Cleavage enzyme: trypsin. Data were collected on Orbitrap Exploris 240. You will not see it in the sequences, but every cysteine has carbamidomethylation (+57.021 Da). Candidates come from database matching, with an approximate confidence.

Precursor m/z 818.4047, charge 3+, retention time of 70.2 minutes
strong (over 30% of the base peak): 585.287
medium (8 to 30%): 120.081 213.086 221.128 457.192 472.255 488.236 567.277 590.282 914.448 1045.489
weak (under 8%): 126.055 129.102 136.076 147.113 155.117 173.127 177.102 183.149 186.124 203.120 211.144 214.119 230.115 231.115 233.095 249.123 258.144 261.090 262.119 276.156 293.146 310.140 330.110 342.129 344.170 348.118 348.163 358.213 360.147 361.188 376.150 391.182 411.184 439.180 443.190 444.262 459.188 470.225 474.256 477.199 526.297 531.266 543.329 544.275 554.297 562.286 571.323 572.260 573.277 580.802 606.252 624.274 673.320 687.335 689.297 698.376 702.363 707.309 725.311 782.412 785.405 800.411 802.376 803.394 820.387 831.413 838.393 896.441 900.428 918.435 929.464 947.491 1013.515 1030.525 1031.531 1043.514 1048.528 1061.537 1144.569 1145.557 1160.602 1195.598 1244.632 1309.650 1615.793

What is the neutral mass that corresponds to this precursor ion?
2452.192 Da, from (m/z − 1.00728) × 3.

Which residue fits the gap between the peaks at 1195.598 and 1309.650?
The difference is 114.052, which corresponds to asparagine (N), residue mass 114.043.

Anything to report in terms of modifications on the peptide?
No modifications to list.

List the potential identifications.
TFPDYTLPLFNVMESIPPDEK
How sure: near certain

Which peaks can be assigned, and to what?
120.081 immonium F; 129.102 y1-H2O; 136.076 immonium Y; 147.113 y1; 183.149 LP-CO internal; 186.124 NV-CO internal; 211.144 LP internal; 213.086 PD internal; 214.119 NV internal; 221.128 a2; 231.115 b2-H2O; 233.095 ME-CO internal; 249.123 b2; 258.144 y2-H2O; 261.090 ME internal; 262.119 FN internal; 276.156 y2; 293.146 y5++; 310.140 PPD internal; 342.129 PDE internal; 358.213 PLF internal; 361.188 FNV internal; 376.150 PDY internal; 391.182 y3; 439.180 PPDE internal; 443.190 b4-H2O; 470.225 y4-H2O; 472.255 PLFN internal; 477.199 PDYT internal; 488.236 y4; 567.277 y5-H2O; 571.323 PLFNV internal; 585.287 y5; 590.282 PDYTL internal; 606.252 b5-H2O; 624.274 b5; 687.335 PDYTLP internal; 698.376 y6; 702.363 PLFNVM internal; 707.309 b6-H2O; 725.311 b6; 785.405 y7; 820.387 b7-H2O; 838.393 b7; 896.441 y8-H2O; 914.448 y8; 1030.525 b9-H2O; 1031.531 b9-H2O iso1; 1045.489 y9; 1048.528 b9; 1144.569 y10; 1195.598 b10; 1309.650 b11; 1615.793 y14